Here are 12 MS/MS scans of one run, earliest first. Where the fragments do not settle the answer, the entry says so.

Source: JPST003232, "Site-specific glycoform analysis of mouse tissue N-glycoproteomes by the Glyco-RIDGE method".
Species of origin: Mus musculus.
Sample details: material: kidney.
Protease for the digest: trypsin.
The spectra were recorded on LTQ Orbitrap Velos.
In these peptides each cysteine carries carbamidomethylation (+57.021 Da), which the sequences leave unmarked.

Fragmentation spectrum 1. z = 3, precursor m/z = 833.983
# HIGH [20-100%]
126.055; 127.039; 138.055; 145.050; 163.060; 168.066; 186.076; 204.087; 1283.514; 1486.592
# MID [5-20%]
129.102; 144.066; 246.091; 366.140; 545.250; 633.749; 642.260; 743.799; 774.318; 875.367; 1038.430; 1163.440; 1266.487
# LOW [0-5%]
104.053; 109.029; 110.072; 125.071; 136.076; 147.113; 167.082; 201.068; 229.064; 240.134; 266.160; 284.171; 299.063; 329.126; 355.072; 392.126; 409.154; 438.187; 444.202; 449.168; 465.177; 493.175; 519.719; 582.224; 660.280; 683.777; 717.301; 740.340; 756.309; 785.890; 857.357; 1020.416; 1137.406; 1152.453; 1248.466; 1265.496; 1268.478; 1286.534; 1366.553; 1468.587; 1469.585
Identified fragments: 147.113: y1 +K; 284.171: y2 +H; 444.202: y3 +C; 545.250: y4 +T; 660.280: y5 +D; 717.301: y6 +G; 774.318: y7 +G; 875.367: y8 +T; 438.187: y8(2+); 1038.430: y9 +Y; 519.719: y9(2+); 246.091: b2 +MN; 409.154: b3 +Y; 1137.406: b10; 129.102: y1-H2O; 266.160: y2-H2O; 642.260: y5-H2O; 756.309: y7-H2O; 857.357: y8-H2O; 1020.416: y9-H2O; 229.064: b2-NH3; 392.126: b3-NH3; 493.175: b4-NH3; 138.055: oxonium HexNAc fragment; 144.066: oxonium HexNAc fragment; 168.066: oxonium HexNAc-2H2O; 186.076: oxonium HexNAc-H2O; 204.087: oxonium HexNAc; 366.140: oxonium HexHexNAc; 743.799: Y1(2+); 1283.514: Y0; 1486.592: Y1; 104.053: imm(M); 110.072: imm(H); 136.076: imm(Y)
Suggested sequence: MN(+1216.42)YTGGDTCHK, high
Modified residues: an N-glycan of composition HexNAc2Hex5 on N2; Intensity explained: 66%; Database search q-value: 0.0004; Protein: Cation-independent mannose-6-phosphate receptor (Igf2r, Q07113); Protein's organism: Mus musculus; Measured neutral mass: 2498.927 Da; Order not shown by the fragments: M1-N2

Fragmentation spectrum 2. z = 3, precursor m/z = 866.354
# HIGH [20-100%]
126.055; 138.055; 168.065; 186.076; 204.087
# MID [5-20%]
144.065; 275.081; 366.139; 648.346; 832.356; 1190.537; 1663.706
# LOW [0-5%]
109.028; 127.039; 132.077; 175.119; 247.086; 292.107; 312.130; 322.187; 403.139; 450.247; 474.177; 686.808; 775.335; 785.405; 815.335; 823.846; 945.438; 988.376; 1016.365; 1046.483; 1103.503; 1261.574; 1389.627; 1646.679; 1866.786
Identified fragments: 175.119: y1 +R; 322.187: y2 +F; 450.247: y3 +Q; 648.346: y5 +PT; 785.405: y6 +H; 945.438: y7 +C; 1046.483: y8 +T; 1103.503: y9 +G; 1190.537: y10 +S; 1261.574: y11 +A; 1389.627: y12 +Q; 775.335: y13(2+) +C; 275.081: b2 +NC; 403.139: b3 +Q; 474.177: b4 +A; 1016.365: b9; 686.808: y12-NH3(2+); 247.086: a2; 988.376: a9; 138.055: oxonium HexNAc fragment; 144.065: oxonium HexNAc fragment; 168.065: oxonium HexNAc-2H2O; 186.076: oxonium HexNAc-H2O; 204.087: oxonium HexNAc; 366.139: oxonium HexHexNAc; 832.356: Y0(2+); 1663.706: Y0; 1866.786: Y1
Suggested sequence: NCQASGTCHPTQFR with O-linked sugar of composition HexNAc3Hex2 (+933.344 Da); the site is not settled, high
Measured neutral mass: 2596.040 Da

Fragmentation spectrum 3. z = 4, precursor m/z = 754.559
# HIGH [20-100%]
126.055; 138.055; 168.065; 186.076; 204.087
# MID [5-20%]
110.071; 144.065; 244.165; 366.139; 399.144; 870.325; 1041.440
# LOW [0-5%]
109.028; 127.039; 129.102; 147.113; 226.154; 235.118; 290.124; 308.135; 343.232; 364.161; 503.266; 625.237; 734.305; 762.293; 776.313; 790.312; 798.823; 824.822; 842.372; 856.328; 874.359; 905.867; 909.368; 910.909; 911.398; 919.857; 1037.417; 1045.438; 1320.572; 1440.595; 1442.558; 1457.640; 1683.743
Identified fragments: 147.113: y1 +K; 244.165: y2 +P; 343.232: y3 +V; 503.266: y4 +C; 1045.438: y9; 1320.572: y11 +FQ; 1457.640: y12 +H; 1683.743: y14 +PE; 842.372: y14(2+); 910.909: y15(2+) +H; 399.144: b3 +TCH; 625.237: b5 +PE; 762.293: b6 +H; 909.368: b7 +F; 1037.417: b8 +Q; 1442.558: b12; 790.312: b13(2+) +H; 870.325: b14(2+) +C; 919.857: b15(2+) +V; 129.102: y1-H2O; 226.154: y2-H2O; 1440.595: y12-NH3; 734.305: a6; 138.055: oxonium HexNAc fragment; 144.065: oxonium HexNAc fragment; 168.065: oxonium HexNAc-2H2O; 186.076: oxonium HexNAc-H2O; 204.087: oxonium HexNAc; 366.139: oxonium HexHexNAc; 1041.440: Y0(2+); 235.118: internal HP; 364.161: internal HPE; 110.071: imm(H)
Suggested sequence: TCHPEHFQCTSGHCVPK with O-linked sugar of composition HexNAc3Hex2 (+933.344 Da); the site is not settled, high
Measured neutral mass: 3014.207 Da

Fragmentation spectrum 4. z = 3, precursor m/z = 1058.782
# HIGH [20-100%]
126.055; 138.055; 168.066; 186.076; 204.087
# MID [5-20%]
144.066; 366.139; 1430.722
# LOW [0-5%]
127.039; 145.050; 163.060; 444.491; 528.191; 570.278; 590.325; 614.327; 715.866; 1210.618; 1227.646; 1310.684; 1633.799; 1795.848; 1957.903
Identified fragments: nothing assigned
Suggested sequence: unassigned
Measured neutral mass: 3173.324 Da

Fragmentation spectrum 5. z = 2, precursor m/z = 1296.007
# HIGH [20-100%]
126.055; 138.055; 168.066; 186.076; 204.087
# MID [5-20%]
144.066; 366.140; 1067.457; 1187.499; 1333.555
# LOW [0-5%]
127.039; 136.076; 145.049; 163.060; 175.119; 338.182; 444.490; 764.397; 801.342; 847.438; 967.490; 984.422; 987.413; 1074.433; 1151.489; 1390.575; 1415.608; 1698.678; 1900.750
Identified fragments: nothing assigned
Suggested sequence: unassigned
Measured neutral mass: 2589.999 Da

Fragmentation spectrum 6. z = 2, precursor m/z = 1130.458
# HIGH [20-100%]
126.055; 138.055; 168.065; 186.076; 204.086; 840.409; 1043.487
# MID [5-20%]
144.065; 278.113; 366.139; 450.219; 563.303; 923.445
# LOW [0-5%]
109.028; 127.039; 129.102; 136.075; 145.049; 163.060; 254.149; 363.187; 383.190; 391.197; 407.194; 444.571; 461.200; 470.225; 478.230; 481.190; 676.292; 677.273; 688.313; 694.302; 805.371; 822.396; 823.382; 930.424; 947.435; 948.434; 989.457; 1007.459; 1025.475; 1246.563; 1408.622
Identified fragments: 363.187: y3 +SEK; 450.219: y4 +S; 563.303: y5 +I; 278.113: b2 +YN; 391.197: b3 +I; 478.230: b4 +S; 694.302: b6 +SE; 129.102: y1-H2O; 461.200: b4-NH3; 676.292: b6-H2O; 677.273: b6-NH3; 138.055: oxonium HexNAc fragment; 144.065: oxonium HexNAc fragment; 168.065: oxonium HexNAc-2H2O; 186.076: oxonium HexNAc-H2O; 204.086: oxonium HexNAc; 366.139: oxonium HexHexNAc; 840.409: Y0; 1043.487: Y1; 1246.563: Y2; 1408.622: Y3; 136.075: imm(Y)
Suggested sequence: YN(+1419.50)ISSEK, high
Modified residues: an N-glycan of composition HexNAc3Hex5 on N2; Intensity explained: 78%; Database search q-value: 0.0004; Protein: Low-density lipoprotein receptor-related protein 2 (Lrp2, A2ARV4); Protein's organism: Mus musculus; Measured neutral mass: 2258.901 Da; Order not shown by the fragments: Y1-N2, S5-E6

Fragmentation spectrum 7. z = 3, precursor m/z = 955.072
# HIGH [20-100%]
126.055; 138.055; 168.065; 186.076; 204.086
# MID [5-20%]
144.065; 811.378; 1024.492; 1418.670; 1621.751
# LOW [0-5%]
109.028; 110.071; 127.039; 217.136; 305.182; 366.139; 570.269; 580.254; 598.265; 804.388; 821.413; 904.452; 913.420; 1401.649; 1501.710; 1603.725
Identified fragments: nothing assigned
Suggested sequence: no peptide assigned
Measured neutral mass: 2862.194 Da

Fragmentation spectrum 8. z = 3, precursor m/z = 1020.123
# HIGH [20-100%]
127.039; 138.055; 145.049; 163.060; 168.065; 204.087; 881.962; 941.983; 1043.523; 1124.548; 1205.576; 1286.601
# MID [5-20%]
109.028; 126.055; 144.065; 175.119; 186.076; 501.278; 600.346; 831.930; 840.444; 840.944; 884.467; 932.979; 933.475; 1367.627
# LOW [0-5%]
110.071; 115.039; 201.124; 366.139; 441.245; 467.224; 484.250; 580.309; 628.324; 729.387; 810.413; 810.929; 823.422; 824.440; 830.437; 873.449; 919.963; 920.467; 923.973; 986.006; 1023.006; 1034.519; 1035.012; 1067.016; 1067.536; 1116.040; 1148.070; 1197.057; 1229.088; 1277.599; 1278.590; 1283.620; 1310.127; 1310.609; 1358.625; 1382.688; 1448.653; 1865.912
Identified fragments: 175.119: y1 +R; 501.278: y5; 600.346: y6 +V; 729.387: y7 +E; 830.437: y8 +T; 467.224: b4; 580.309: b5 +L; 484.250: y5-NH3; 201.124: a2; 138.055: oxonium HexNAc fragment; 144.065: oxonium HexNAc fragment; 168.065: oxonium HexNAc-2H2O; 186.076: oxonium HexNAc-H2O; 204.087: oxonium HexNAc; 366.139: oxonium HexHexNAc; 628.324: Y1(3+); 840.444: Y0(2+); 941.983: Y1(2+); 1043.523: Y2(2+); 1124.548: Y3(2+); 1205.576: Y4(2+); 1286.601: Y5(2+); 110.071: imm(H); 840.944: Y0(2+) M+1
Suggested sequence: DLTHLN(+1378.48)RTEVPASAR, high
Modified residues: an N-glycan of composition HexNAc2Hex6 on N6; Intensity explained: 59%; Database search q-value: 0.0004; Protein: Meprin A subunit alpha (Mep1a, P28825); Protein's organism: Mus musculus; Measured neutral mass: 3057.347 Da; Order not shown by the fragments: D1-H4, N6-R7, P11-A14

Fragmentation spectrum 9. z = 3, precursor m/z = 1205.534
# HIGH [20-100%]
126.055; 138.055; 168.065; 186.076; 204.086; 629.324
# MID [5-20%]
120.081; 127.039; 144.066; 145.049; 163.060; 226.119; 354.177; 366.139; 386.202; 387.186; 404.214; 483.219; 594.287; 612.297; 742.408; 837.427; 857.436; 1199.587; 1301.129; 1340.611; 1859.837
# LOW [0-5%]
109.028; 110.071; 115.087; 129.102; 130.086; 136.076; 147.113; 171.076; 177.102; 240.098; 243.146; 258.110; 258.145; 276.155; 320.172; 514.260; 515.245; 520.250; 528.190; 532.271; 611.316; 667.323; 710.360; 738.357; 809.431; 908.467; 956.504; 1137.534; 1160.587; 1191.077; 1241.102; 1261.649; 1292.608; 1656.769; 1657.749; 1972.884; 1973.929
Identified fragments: 147.113: y1 +K; 276.155: y2 +E; 404.214: y3 +Q; 532.271: y4 +Q; 629.324: y5 +P; 742.408: y6 +I; 857.436: y7 +D; 956.504: y8 +V; 1160.587: y10 +GF; 1261.649: y11 +T; 320.172: b2 +YR; 520.250: b4 +AE; 667.323: b5 +F; 738.357: b6 +A; 837.427: b7 +V; 908.467: b8 +A; 1137.534: b10 +ND; 1656.769: b15; 129.102: y1-H2O; 130.086: y1-NH3; 258.145: y2-H2O; 386.202: y3-H2O; 387.186: y3-NH3; 514.260: y4-H2O; 515.245: y4-NH3; 611.316: y5-H2O; 612.297: y5-NH3; 710.360: a6; 809.431: a7; 138.055: oxonium HexNAc fragment; 144.066: oxonium HexNAc fragment; 168.065: oxonium HexNAc-2H2O; 186.076: oxonium HexNAc-H2O; 204.086: oxonium HexNAc; 366.139: oxonium HexHexNAc; 528.190: oxonium Hex2HexNAc; 1199.587: Y0(2+); 1301.129: Y1(2+); 226.119: internal PQ; 240.098: internal QE-H2O; 258.110: internal QE; 354.177: internal PQQ; 483.219: internal PQQE; 120.081: imm(F); 136.076: imm(Y)
Suggested sequence: YRAEFAVAN(+1216.42)DTGFVDIPQQEK, high
Modified residues: an N-glycan of composition HexNAc2Hex5 on N9; Intensity explained: 81%; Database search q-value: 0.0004; Protein: Procathepsin L (Ctsl, P06797); Protein's organism: Mus musculus; Measured neutral mass: 3613.580 Da; Order not shown by the fragments: Y1-R2, A3-E4, N9-D10, G12-F13

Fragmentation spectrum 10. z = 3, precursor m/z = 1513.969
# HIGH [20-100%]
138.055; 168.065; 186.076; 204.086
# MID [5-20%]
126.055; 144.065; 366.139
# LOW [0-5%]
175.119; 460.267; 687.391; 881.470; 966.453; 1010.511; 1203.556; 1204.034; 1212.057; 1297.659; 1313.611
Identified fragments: nothing assigned
Suggested sequence: no reliable match
Measured neutral mass: 4538.885 Da

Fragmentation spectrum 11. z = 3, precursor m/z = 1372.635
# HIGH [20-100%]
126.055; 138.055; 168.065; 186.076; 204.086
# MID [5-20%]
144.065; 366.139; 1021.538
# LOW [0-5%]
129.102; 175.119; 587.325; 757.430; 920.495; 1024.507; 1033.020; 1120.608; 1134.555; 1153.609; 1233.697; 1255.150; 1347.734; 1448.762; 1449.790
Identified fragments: 175.119: y1 +R; 587.325: y6; 757.430: y8 +GI; 920.495: y9 +Y; 1021.538: y10 +T; 1120.608: y11 +V; 1233.697: y12 +I; 1347.734: y13 +N; 1033.020: y20(2+); 1024.507: y20-NH3(2+); 138.055: oxonium HexNAc fragment; 144.065: oxonium HexNAc fragment; 168.065: oxonium HexNAc-2H2O; 186.076: oxonium HexNAc-H2O; 204.086: oxonium HexNAc; 366.139: oxonium HexHexNAc; 1153.609: Y0(2+); 1255.150: Y1(2+)
Suggested sequence: IKPNGSNFTNIVTYGIGANGIR with an N-glycan of about 1810 Da, composition not settled, high
Measured neutral mass: 4114.883 Da

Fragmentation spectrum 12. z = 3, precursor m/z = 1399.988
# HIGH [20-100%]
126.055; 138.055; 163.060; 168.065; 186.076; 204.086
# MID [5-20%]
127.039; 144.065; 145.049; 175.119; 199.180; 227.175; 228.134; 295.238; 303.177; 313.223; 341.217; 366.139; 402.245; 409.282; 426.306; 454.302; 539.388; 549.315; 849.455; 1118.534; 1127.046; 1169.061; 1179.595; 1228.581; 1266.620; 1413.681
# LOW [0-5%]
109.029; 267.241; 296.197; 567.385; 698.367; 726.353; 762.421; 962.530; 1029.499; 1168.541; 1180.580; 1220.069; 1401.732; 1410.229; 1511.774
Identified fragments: 175.119: y1 +R; 303.177: y2 +Q; 402.245: y3 +V; 549.315: y4 +F; 762.421: y6 +NV; 849.455: y7 +S; 962.530: y8 +I; 1179.595: y10 +GC; 1266.620: y11 +S; 1413.681: y12 +F; 1127.046: y20(2+); 227.175: b2 +LL; 454.302: b5 +LGG; 567.385: b6 +L; 1118.534: y20-NH3(2+); 199.180: a2; 426.306: a5; 539.388: a6; 138.055: oxonium HexNAc fragment; 144.065: oxonium HexNAc fragment; 168.065: oxonium HexNAc-2H2O; 186.076: oxonium HexNAc-H2O; 204.086: oxonium HexNAc; 366.139: oxonium HexHexNAc; 1410.229: Y0(2+); 1511.774: Y1(2+); 228.134: internal VQ; 341.217: internal LLGG
Suggested sequence: LLLGGLPVSGTFHN(+1378.48)FSGCISNVFVQR, high
Modified residues: an N-glycan of composition HexNAc2Hex6 on N14; Intensity explained: 76%; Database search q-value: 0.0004; Measured neutral mass: 4196.942 Da; Order not shown by the fragments: L3-G5, P7-N14, G17-C18, N21-V22